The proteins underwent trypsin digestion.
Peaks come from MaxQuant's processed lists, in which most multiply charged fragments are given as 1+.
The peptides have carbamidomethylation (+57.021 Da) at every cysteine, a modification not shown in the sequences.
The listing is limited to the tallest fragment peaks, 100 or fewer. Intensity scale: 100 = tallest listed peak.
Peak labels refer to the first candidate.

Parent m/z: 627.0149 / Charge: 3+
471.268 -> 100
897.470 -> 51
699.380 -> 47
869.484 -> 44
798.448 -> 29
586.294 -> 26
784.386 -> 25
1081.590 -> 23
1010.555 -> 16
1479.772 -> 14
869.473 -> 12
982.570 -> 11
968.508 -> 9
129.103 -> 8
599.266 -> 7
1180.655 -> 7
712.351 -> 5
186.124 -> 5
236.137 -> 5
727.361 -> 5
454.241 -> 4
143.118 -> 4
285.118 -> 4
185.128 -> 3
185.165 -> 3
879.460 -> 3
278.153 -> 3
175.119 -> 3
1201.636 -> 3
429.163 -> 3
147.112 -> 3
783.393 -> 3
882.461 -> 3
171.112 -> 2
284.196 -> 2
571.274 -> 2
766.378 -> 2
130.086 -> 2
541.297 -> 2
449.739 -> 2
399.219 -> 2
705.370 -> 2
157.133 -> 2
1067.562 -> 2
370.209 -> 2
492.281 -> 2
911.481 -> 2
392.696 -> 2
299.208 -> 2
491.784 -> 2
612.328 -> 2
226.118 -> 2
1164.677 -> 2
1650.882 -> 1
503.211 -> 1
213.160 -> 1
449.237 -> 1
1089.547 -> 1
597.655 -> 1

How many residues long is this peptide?
It has 18 residues.

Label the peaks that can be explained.
y1+ +R at 175.119, y4+ +PQA at 471.268, y4++ at 236.137, y5+ +D at 586.294, y6+ +I at 699.380, y7+ +V at 798.448, y8+ +A at 869.484, y9+ +L at 982.570, y9++ at 491.784, b2+ +IG at 171.112, b3+ +K at 299.208, b6+ +PSE at 612.328, b7+ +N[Deamidated] at 727.361, b8+ +G at 784.386, b8++ at 392.696, b9+ +I at 897.470, b9++ at 449.237, b10+ +L at 1010.555, b11+ +A at 1081.590, b11++ at 541.297, b12+ +V at 1180.655, y4-NH3+ at 454.241, b8-H2O+ at 766.378, b9-H2O+ at 879.460, a2+ at 143.118, a9+ at 869.473, int. LA-CO at 157.133, int. LA at 185.128, int. VI-CO at 185.165, int. GK at 186.124, int. VI at 213.160, int. PQ at 226.118, int. GIL at 284.196, int. GKPS at 370.209, int. PSEN[Deamidated] at 429.163, int. PSEN[Deamidated]GI at 599.266, y9++ iso1 at 492.281

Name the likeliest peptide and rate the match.
IGKPSEN[Deamidated]GILAVIDPQAR (prob. 0.98)

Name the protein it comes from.
DNA damage-binding protein 1 (SFRICE_013904, A0A2H1WKD0, Spodoptera frugiperda), residues 630 to 647; number of other genes with the same peptide: 2.

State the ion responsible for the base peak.
The peak at m/z 471.268 is the ion y4+, which here means the last 4 residues (PQAR), charge 1+.

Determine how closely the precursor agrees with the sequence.
m/z calculated: 627.0143. Resulting error: +1.0 ppm.